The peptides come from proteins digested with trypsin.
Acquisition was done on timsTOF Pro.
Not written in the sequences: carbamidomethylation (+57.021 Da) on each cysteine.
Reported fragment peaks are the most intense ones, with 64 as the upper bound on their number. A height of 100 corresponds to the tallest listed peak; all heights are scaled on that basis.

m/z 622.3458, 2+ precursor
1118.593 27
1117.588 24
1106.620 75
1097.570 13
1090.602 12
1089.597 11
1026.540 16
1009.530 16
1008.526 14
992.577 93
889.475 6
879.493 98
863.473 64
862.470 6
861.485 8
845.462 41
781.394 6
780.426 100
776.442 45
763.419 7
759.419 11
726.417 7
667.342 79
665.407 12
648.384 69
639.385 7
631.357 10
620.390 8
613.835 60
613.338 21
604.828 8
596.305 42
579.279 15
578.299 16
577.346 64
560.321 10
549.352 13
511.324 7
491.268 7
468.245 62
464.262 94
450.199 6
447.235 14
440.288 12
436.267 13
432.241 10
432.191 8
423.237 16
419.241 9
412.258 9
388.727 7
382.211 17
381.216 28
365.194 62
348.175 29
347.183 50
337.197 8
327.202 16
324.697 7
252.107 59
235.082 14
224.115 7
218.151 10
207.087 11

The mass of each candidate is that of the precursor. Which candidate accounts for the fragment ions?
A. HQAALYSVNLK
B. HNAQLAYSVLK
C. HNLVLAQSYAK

Candidate C: HNLVLAQSYAK.

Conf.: firm
Peak annotations: 218.151 is y2, 224.115 is a2, 235.082 is b2-NH3, 252.107 is b2, 324.697 is b6++, 327.202 is int NLV, 337.197 is a3, 347.183 is b3-H2O, 365.194 is b3, 381.216 is y3, 388.727 is b7++, 412.258 is int VLAQ, 423.237 is b8-H2O++, 432.241 is b8++, 436.267 is a4, 440.288 is int NLVL, 447.235 is b4-NH3, 450.199 is int AQSY, 464.262 is b4, 468.245 is y4, 549.352 is a5, 560.321 is b5-NH3, 577.346 is b5, 578.299 is y5-H2O, 579.279 is y5-NH3, 596.305 is y5, 613.338 is parent-H2O++, 613.835 is parent-NH3++, 620.390 is a6, 631.357 is b6-NH3, 648.384 is b6, 667.342 is y6, 759.419 is b7-NH3, 776.442 is b7, 780.426 is y7, 845.462 is b8-H2O, 861.485 is y8-H2O, 862.470 is y8-NH3, 863.473 is b8, 879.493 is y8, 992.577 is y9, 1008.526 is b9-H2O, 1009.530 is b9-H2O M+1, 1026.540 is b9, 1089.597 is y10-NH3, 1090.602 is y10-NH3 M+1, 1097.570 is b10, 1106.620 is y10